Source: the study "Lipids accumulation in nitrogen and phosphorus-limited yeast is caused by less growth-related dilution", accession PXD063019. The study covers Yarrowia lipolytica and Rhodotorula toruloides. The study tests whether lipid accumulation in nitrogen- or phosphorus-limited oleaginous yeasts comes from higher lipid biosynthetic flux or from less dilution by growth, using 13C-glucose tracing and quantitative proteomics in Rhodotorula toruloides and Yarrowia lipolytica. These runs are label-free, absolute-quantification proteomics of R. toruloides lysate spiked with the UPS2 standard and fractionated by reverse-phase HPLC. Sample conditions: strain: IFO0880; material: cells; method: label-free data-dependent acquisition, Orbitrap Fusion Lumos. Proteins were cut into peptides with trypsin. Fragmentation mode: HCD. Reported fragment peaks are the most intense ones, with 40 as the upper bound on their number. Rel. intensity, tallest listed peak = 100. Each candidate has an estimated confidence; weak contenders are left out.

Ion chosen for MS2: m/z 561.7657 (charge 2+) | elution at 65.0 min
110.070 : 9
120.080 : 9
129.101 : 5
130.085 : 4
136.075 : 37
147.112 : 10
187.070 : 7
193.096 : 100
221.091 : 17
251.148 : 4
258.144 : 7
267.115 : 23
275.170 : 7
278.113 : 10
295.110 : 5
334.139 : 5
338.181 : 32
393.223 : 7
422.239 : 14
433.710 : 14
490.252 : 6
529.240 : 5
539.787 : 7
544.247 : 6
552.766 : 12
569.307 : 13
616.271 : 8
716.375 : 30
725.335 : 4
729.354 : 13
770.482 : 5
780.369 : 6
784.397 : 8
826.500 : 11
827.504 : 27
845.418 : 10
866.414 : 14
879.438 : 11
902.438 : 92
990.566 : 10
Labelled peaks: Imm-F (120.080), y1-H2O (129.101), y1-NH3 (130.085), Imm-Y (136.075), y1 (147.112), GE internal (187.070), a2 (193.096), b2 (221.091), y2-NH3 (258.144), y2 (275.170), b3 (278.113), GEF internal (334.139), y3 (422.239), y4 (569.307), y5 (716.375), y6 (845.418), y7 (902.438)
What it could be:
#1 GYGEFFFQK | 0.99
Modifications: none; Elemental formula: C56H71N11O14; Calculated monoisotopic mass: 1121.5182 Da; Precursor mass error: -1.2 ppm; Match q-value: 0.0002; Peptide ends: one end was not made by the enzyme